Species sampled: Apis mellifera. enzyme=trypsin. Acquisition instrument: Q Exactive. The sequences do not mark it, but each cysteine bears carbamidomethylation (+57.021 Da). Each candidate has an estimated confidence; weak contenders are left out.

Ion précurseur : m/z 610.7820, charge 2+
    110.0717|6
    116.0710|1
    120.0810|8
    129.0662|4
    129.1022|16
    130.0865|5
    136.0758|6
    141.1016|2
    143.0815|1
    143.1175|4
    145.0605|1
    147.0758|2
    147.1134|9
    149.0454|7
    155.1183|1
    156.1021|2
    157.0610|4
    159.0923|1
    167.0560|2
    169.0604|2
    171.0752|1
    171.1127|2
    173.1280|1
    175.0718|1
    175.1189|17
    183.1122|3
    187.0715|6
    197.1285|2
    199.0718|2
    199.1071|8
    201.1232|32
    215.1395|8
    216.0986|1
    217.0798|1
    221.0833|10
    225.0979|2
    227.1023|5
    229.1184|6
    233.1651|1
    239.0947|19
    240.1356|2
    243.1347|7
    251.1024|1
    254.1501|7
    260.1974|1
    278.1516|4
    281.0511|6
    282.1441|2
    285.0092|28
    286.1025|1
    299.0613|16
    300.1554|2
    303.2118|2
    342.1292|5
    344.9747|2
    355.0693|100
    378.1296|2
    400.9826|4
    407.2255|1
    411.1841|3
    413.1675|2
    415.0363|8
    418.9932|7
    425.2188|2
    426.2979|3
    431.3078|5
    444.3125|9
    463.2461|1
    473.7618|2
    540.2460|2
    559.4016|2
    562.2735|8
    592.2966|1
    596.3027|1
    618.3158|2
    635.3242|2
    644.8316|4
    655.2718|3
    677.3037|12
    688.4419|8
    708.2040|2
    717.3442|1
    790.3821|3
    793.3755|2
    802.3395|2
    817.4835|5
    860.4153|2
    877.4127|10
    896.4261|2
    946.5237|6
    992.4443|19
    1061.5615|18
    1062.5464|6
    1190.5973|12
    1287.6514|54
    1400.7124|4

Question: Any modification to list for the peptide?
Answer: Nope.

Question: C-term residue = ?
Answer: Arginine, written R.

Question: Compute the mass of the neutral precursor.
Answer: The expression (m/z − 1.00728) × 2 evaluates to 1219.549 Da.

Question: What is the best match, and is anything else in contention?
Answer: {"DIDSIDSNWR": "99%"}

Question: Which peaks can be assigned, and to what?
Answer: 159.09 is imm(W), 175.12 is y1, 201.12 is a2, 229.12 is b2, 413.17 is b4-H2O, 562.27 is y4, 677.30 is y5, 790.38 is y6, 877.41 is y7, 992.44 is y8

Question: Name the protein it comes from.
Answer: Beta-TrCP isoform X1 (551517, A0A7M7R9P7), residues 188 to 197.

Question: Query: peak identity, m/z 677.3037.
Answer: For m/z 677.3037, the assignment is y5: the last 5 residues (DSNWR), charge 1+.

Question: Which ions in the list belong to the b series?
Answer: b2.